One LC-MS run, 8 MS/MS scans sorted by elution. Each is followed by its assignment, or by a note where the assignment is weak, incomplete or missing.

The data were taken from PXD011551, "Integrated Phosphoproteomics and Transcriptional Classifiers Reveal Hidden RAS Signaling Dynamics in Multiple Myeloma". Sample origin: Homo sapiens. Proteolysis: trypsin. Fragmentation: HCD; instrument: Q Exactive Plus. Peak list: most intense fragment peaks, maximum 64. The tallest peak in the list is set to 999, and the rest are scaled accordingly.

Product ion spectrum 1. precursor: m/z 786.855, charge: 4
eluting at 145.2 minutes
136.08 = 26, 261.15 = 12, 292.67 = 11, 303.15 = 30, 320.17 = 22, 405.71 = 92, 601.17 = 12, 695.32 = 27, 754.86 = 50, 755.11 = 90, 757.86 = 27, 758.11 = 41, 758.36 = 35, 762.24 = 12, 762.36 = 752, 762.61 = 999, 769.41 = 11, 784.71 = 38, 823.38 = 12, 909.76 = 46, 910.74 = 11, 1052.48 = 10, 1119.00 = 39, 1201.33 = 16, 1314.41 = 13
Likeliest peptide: YRPYDGAASAYAQNYRYPEPERPSS(+79.97)R
Probability correct: 0.30
Other candidates: YRPYDGAASAYAQNYRYPEPERPS(+79.97)SR (0.30)
Observed mass: 3143.391 Da
Fragment assignments under the best match: Y immonium at 136.08, y(5)-98^2 at 292.67, b(2)-17 at 303.15, b(2) at 320.17, y(7)-98^2 at 405.71, b(5) at 695.32, parent-98^4 at 762.36, parent-98^4 iso1 at 762.61, b(10) at 1052.48, b(19)^2 at 1119.00

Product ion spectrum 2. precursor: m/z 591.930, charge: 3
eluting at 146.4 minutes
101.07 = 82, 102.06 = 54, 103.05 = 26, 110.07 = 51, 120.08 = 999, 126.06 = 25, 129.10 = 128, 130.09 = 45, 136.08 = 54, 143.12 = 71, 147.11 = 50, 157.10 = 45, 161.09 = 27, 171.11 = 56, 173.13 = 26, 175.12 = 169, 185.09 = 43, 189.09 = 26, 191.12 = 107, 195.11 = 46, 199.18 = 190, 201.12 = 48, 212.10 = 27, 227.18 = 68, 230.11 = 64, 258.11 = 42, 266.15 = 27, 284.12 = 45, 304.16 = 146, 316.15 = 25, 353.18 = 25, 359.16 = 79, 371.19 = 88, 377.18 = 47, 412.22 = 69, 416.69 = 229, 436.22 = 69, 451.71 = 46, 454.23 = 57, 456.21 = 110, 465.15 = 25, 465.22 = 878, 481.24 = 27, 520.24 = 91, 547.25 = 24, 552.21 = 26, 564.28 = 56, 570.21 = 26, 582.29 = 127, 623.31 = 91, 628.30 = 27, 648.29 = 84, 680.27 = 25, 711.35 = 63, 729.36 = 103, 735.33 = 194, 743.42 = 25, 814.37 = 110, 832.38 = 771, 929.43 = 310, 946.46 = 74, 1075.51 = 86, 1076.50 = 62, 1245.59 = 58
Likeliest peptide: TSS(+79.97)LTQFPPSQSEER
Probability correct: 0.85
Other candidates: TS(+79.97)SLTQFPPSQSEER (0.05)
Chemical formula: C71H113N20O31P
Calculated mass: 1772.7618 Da
From protein: Ran-binding protein 3 (RANBP3, Q9H6Z4)
Observed mass: 1772.768 Da
Fragment assignments under the best match: Q immonium at 101.07, E immonium at 102.06, F immonium at 120.08, internal-PS-28 at 157.10, a(2) at 161.09, y(1) at 175.12, internal-PS at 185.09, b(2) at 189.09, internal-PP at 195.11, internal-TQ-18 at 212.10, internal-TQ at 230.11, b(3)-98 at 258.11, y(2) at 304.16, y(6)-18^2 at 359.16, b(4)-98 at 371.19, internal-TQF at 377.18, y(7)^2 at 416.69, y(8)-18^2 at 456.21, y(8)^2 at 465.22, y(4) at 520.24, b(5)-18 at 552.21, b(5) at 570.21, y(5) at 648.29, b(6)-18 at 680.27, y(6) at 735.33, y(7)-18 at 814.37, y(7) at 832.38, y(8) at 929.43, y(9) at 1076.50

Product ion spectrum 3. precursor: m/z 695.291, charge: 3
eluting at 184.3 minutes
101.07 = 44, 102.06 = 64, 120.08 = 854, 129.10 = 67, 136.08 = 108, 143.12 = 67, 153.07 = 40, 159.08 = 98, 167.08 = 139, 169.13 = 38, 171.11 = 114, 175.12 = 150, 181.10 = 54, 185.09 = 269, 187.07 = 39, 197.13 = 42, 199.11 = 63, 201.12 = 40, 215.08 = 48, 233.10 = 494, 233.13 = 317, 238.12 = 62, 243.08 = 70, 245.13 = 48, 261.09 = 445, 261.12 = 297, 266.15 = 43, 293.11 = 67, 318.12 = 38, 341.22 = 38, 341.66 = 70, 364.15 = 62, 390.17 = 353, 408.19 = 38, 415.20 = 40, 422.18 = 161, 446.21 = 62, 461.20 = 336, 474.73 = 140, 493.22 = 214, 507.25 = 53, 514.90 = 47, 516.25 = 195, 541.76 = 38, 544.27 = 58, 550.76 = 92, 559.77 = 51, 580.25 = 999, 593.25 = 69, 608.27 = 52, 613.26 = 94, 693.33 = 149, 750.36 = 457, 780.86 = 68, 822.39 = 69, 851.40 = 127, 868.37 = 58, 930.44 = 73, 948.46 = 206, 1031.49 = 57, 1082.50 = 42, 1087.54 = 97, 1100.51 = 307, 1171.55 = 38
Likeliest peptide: EMFPYEAST(+79.97)PTGISASC(+57.02)R
Probability correct: 0.95
Other candidates: none close
Chemical formula: C85H131N22O33PS2
Calculated mass: 2082.8428 Da
From protein: Lamina-associated polypeptide 2, isoforms beta/gamma (TMPO, P42167)
Observed mass: 2082.851 Da
Fragment assignments: a(1) at 102.06, F immonium at 120.08, Y immonium at 136.08, internal-GI-28 at 143.12, internal-AS at 159.08, internal-GI at 171.11, y(1) at 175.12, internal-PT-18 at 181.10, internal-PT at 199.11, internal-IS at 201.12, a(2) at 233.10, internal-PY-28 at 233.13, b(2)-18 at 243.08, internal-FP at 245.13, b(2) at 261.09, internal-PY at 261.12, internal-YE at 293.11, y(2)-17 at 318.12, internal-PYE at 390.17, internal-FPY at 408.19, y(3) at 422.18, internal-PYEA at 461.20, y(9)^2 at 474.73, y(4) at 493.22, y(10)-98^2 at 516.25, y(11)-98^2 at 559.77, y(5) at 580.25, y(6) at 693.33, y(7) at 750.36, y(8) at 851.40, y(9)-18 at 930.44, y(9) at 948.46, y(10)-98 at 1031.49

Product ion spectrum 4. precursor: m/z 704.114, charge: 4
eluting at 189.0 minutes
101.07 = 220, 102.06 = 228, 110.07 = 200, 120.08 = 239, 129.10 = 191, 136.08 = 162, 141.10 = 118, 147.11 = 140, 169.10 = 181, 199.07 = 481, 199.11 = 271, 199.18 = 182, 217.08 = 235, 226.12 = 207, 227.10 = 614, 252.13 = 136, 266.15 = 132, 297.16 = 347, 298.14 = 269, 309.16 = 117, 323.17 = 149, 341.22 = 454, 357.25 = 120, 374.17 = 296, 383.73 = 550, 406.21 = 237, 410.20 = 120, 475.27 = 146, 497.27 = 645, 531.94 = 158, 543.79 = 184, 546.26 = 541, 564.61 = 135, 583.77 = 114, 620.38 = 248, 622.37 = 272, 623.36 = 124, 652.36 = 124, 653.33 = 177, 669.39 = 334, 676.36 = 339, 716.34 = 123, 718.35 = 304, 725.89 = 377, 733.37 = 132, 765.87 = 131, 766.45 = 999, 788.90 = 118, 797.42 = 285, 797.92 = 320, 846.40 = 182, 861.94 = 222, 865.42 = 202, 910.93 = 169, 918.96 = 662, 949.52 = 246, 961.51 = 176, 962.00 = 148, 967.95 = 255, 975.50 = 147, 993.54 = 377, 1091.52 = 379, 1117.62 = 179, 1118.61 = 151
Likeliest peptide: RVS(+79.97)FGGHLRPELFDENLPPNTPLK
Probability correct: 0.90
Other candidates: none close
Chemical formula: C124H194N35O38P
Calculated mass: 2812.4062 Da
From protein: Proliferation marker protein Ki-67 (MKI67, P46013)
Observed mass: 2812.427 Da
Fragment assignments: E immonium at 102.06, H immonium at 110.07, b(2)-17^2 at 120.08, y(1)-18 at 129.10, y(1) at 147.11, internal-PPN at 309.16, y(3) at 357.25, y(7)^2 at 383.73, internal-PPNT at 410.20, b(14)^3 at 564.61, y(6) at 669.39, y(7) at 766.45, b(13)^2 at 788.90, b(14)-98^2 at 797.42, b(14)-98^2 iso1 at 797.92, b(14)^2 at 846.40, b(15)-98^2 at 861.94, b(15)^2 at 910.93, b(16)-98^2 at 918.96, b(16)^2 at 967.95, b(17)-98^2 at 975.50

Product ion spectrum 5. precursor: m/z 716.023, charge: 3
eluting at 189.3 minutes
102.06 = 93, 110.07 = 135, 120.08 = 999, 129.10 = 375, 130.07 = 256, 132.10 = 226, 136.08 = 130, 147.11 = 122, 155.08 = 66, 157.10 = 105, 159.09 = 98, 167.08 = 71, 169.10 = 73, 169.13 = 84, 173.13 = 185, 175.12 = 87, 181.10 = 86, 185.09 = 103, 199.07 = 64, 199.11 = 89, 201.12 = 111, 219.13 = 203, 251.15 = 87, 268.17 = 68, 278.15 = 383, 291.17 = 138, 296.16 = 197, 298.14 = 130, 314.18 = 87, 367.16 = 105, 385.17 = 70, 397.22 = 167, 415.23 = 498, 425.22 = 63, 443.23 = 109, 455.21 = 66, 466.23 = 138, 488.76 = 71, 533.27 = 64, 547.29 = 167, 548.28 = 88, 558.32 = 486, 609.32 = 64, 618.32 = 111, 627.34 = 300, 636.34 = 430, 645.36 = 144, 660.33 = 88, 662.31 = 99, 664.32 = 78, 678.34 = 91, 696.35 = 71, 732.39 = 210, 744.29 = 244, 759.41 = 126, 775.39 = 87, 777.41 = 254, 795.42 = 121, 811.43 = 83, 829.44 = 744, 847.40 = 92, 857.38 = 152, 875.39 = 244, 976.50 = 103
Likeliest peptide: VPAES(+79.97)PTLPPTFPSSPGLGSK
Probability correct: 0.98
Other candidates: none close
Chemical formula: C94H149N22O33P
Calculated mass: 2145.0395 Da
From protein: AT-rich interactive domain-containing protein 5A (ARID5A, Q03989)
Observed mass: 2145.047 Da
Fragment assignments: E immonium at 102.06, F immonium at 120.08, y(1)-18 at 129.10, y(1) at 147.11, internal-PG at 155.08, internal-PS-28 at 157.10, internal-PS-18 at 167.08, internal-PA at 169.10, a(2) at 169.13, internal-PT-18 at 181.10, internal-PS at 185.09, internal-PT at 199.11, b(3) at 268.17, internal-PPT-18 at 278.15, y(3) at 291.17, internal-PPT at 296.16, internal-PAE at 298.14, y(7)-18^2 at 314.18, y(9)^2 at 415.23, internal-PPTF at 443.23, b(5)-98 at 466.23, y(10)^2 at 488.76, y(6) at 558.32, y(13)^2 at 636.34, y(7) at 645.36, y(8) at 732.39, b(7)-18 at 744.29, b(8)-98 at 777.41, y(9)-18 at 811.43, y(9) at 829.44, a(8) at 847.40, b(8)-18 at 857.38, b(8) at 875.39, y(10) at 976.50

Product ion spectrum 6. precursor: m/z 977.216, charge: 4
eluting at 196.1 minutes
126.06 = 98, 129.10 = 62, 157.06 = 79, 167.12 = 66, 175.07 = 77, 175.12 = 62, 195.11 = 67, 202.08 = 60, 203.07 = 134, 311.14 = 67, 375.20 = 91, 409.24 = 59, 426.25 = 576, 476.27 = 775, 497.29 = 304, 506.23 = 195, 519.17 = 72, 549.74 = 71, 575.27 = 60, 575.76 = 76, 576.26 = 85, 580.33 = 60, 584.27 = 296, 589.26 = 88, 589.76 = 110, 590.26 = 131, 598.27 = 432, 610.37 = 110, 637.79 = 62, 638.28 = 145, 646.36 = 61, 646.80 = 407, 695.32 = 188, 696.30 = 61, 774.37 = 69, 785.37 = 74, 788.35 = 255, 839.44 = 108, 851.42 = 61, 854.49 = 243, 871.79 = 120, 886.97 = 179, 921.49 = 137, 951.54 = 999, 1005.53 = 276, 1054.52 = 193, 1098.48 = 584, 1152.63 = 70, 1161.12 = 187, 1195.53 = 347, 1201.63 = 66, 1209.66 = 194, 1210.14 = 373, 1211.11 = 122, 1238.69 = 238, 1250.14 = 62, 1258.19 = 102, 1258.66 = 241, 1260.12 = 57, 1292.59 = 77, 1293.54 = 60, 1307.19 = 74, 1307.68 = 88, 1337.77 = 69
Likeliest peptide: SDNSDIRPS(+79.97)GSPPPPTLPAS(+79.97)PSNHVSSLPPFIAPPGR
Probability correct: 0.50
Other candidates: SDNSDIRPSGS(+79.97)PPPPTLPAS(+79.97)PSNHVSSLPPFIAPPGR (0.45)
From protein: Histone-lysine N-methyltransferase 2C (KMT2C, Q8NEZ4)
Observed mass: 3904.835 Da
Fragment assignments under the best match: internal-PP-28 at 167.12, a(2) at 175.07, y(1) at 175.12, internal-PP at 195.11, internal-NS at 202.08, b(2) at 203.07, y(4) at 426.25, y(9)^2 at 476.27, y(5) at 497.29, b(10)-98^2 at 506.23, b(5) at 519.17, b(11)-98^2 at 549.74, b(12)-98^2 at 598.27, y(6) at 610.37, b(13)-98^2 at 646.80, b(14)-98^2 at 695.32, b(7) at 788.35, y(8) at 854.49, y(25)^3 at 871.79, y(17)^2 at 886.97, y(18)-98^2 at 921.49, y(9) at 951.54, y(20)-98^2 at 1005.53, y(20)^2 at 1054.52, b(11)-98 at 1098.48, y(23)-98^2 at 1161.12, b(12)-98 at 1195.53, y(24)-98^2 at 1209.66, y(12) at 1238.69, y(24)-17^2 at 1250.14, y(25)-98^2 at 1258.19, b(13)-98 at 1292.59, y(13) at 1337.77

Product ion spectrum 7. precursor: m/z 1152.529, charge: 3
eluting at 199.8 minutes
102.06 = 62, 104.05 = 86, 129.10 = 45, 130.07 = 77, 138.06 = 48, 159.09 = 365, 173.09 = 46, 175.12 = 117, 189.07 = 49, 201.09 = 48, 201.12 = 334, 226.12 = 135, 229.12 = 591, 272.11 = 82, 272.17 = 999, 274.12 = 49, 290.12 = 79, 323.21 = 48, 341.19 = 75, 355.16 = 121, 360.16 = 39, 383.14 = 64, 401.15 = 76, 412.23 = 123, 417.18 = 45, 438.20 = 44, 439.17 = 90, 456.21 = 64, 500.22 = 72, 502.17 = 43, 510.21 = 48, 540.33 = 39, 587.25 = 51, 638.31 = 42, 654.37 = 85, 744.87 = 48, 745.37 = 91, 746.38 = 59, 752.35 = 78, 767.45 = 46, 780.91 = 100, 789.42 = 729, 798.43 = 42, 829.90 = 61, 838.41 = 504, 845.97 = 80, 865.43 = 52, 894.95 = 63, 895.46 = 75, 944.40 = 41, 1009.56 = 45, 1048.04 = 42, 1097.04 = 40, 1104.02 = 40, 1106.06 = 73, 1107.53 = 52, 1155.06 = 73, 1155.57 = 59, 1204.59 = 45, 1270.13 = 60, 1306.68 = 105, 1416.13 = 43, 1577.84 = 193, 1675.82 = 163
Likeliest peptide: VEMGTSSQNDVDMSWIPQETLNQINKAS(+79.97)PR
Probability correct: 0.90
Other candidates: none close
Chemical formula: C141H228N41O54PS2
Calculated mass: 3454.5534 Da
From protein: Translocon-associated protein subunit alpha (SSR1, P43307)
Observed mass: 3454.565 Da
Fragment assignments: E immonium at 102.06, M immonium at 104.05, W immonium at 159.09, y(1) at 175.12, internal-MG at 189.07, a(2) at 201.12, internal-PQ at 226.12, b(2) at 229.12, y(2) at 272.17, internal-SW at 274.12, internal-MGT at 290.12, y(3)-98 at 341.19, internal-PQE at 355.16, b(3) at 360.16, y(4)-98 at 412.23, b(4) at 417.18, y(3) at 439.17, internal-PQET at 456.21, b(5)-18 at 500.22, y(4) at 510.21, y(5)-98 at 540.33, b(6)-18 at 587.25, y(5) at 638.31, y(6)-98 at 654.37, y(6) at 752.35, y(7)-98 at 767.45, y(14)-98^2 at 789.42, y(14)-17^2 at 829.90, y(14)^2 at 838.41, y(15)-98^2 at 845.97, y(7) at 865.43, y(15)^2 at 894.95, y(15)^2 iso1 at 895.46, y(9)-98 at 1009.56, y(18)-98^2 at 1048.04, y(18)^2 at 1097.04, y(9) at 1107.53, y(14)-98 at 1577.84, y(14) at 1675.82

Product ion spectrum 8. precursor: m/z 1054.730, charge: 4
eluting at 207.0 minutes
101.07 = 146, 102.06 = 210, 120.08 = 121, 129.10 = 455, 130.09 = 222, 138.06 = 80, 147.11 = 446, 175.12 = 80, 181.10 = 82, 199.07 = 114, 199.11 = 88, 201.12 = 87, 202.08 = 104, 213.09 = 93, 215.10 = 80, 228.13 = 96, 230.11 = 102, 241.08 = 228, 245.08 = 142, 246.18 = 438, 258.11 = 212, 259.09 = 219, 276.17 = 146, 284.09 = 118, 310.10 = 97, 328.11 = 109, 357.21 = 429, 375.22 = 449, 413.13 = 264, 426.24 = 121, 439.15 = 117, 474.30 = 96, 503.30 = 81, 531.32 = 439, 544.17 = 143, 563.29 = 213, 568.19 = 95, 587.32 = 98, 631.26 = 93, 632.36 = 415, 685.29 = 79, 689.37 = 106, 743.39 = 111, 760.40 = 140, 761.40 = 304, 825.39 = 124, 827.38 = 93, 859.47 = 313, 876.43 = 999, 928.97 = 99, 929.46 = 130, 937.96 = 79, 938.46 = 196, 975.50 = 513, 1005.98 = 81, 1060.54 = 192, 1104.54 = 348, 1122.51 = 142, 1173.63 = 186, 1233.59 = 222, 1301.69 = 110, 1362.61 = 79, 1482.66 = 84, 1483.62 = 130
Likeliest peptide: FKVQGEAVSNIQENTQTPTVQEES(+79.97)EEEEVDETGVEVK
Probability correct: 0.45
Other candidates: FKVQGEAVSNIQENTQTPT(+79.97)VQEESEEEEVDETGVEVK (0.25); FKVQGEAVSNIQENTQT(+79.97)PTVQEESEEEEVDETGVEVK (0.15); FKVQGEAVSNIQENT(+79.97)QTPTVQEESEEEEVDETGVEVK (0.05)
From protein: Nascent polypeptide-associated complex subunit alpha (NACA, Q13765)
Observed mass: 4214.891 Da
Fragment assignments under the best match: Q immonium at 101.07, E immonium at 102.06, F immonium at 120.08, y(1)-18 at 129.10, y(1)-17 at 130.09, y(1) at 147.11, internal-TP-18 at 181.10, internal-TP at 199.11, internal-TV at 201.12, internal-SN at 202.08, internal-VD at 215.10, internal-VQ at 228.13, internal-TQ at 230.11, internal-EE-18 at 241.08, internal-DE at 245.08, y(2) at 246.18, internal-QE at 258.11, internal-EE at 259.09, b(2) at 276.17, y(3)-18 at 357.21, y(3) at 375.22, internal-PTVQ at 426.24, y(4) at 474.30, b(4) at 503.30, y(5) at 531.32, b(11)^2 at 587.32, y(6) at 632.36, b(6) at 689.37, y(7)-18 at 743.39, b(7) at 760.40, y(7) at 761.40, b(8) at 859.47, y(8) at 876.43, b(17)-18^2 at 928.97, b(17)^2 at 937.96, y(9) at 975.50, b(10) at 1060.54, y(10) at 1104.54, y(20)-98^2 at 1122.51, b(11) at 1173.63, y(11) at 1233.59, b(12) at 1301.69, y(12) at 1362.61